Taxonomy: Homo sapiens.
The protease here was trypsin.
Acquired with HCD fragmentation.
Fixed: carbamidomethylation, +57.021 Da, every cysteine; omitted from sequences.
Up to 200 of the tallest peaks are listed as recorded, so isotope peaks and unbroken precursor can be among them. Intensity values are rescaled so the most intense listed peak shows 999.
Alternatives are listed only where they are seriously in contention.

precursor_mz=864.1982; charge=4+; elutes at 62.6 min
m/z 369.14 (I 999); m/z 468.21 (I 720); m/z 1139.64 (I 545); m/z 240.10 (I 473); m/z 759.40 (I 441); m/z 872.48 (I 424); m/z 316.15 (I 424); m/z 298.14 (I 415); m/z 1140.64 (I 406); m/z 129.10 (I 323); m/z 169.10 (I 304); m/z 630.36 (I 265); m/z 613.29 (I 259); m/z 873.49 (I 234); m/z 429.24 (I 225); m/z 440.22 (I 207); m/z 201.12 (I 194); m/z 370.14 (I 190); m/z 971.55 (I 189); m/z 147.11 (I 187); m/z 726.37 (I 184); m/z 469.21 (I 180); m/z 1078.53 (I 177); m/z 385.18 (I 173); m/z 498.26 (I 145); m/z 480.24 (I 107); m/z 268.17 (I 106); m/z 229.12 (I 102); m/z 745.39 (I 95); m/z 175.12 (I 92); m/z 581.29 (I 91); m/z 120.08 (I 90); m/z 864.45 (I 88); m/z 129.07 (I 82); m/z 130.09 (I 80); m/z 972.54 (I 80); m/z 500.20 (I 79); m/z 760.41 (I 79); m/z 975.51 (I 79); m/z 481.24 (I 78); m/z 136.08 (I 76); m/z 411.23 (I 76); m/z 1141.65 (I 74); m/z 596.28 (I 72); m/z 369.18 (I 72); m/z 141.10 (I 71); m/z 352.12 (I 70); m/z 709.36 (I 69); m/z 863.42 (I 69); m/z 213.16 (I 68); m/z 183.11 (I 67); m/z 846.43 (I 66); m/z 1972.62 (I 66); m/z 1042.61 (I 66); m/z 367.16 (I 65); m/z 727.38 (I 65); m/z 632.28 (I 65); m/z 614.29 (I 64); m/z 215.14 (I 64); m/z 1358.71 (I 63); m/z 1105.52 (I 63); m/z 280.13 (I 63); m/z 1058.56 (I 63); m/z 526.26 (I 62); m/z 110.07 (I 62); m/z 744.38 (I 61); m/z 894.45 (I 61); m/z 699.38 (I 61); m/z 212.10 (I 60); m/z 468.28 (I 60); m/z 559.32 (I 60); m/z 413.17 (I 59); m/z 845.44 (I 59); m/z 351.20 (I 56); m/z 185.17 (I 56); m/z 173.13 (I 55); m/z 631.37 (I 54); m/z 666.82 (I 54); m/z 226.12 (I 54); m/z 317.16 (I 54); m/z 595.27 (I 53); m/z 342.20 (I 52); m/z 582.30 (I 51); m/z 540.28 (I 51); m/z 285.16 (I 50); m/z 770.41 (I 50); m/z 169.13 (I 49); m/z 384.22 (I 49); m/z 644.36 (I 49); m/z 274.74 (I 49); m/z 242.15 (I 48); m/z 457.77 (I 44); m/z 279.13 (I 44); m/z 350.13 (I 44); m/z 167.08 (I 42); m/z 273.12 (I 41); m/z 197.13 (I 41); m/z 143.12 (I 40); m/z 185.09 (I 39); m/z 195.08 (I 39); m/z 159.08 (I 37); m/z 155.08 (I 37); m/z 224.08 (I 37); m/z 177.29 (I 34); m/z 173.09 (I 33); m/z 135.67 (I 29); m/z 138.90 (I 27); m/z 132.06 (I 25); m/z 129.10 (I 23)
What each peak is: 147.11 -> y1, 559.32 -> y5, 630.36 -> y6, 759.40 -> y7, 872.48 -> y8, 971.55 -> y9, 1139.64 -> y11, 699.38 -> y19(3+), 129.10 -> y1-H2O, 130.09 -> y1-NH3, 975.51 -> y18-H2O(2+), 240.10 -> b2-H2O, 369.14 -> b3-H2O, 468.21 -> b4-H2O, 581.29 -> b5-H2O, 268.17 -> PAV internal, 285.16 -> NAV internal, 298.14 -> EPA internal, 342.20 -> EVI internal, 370.14 -> b3-H2O+i, 469.21 -> b4-H2O+i, 582.30 -> b5-H2O+i, 760.41 -> y7+i, 873.49 -> y8+i, 1140.64 -> y11+i
Plausible peptides:
* Q(deam)QEVIADKQMSVKEDLDKVEPAVIEAQNAVK 0.80
* QQ(deam)EVIADKQMSVKEDLDKVEPAVIEAQNAVK 0.05
Same sequence; the site is what is uncertain.
Source protein: Cytoplasmic dynein 1 heavy chain 1 (DYNC1H1, Q14204)
Taxon: Homo sapiens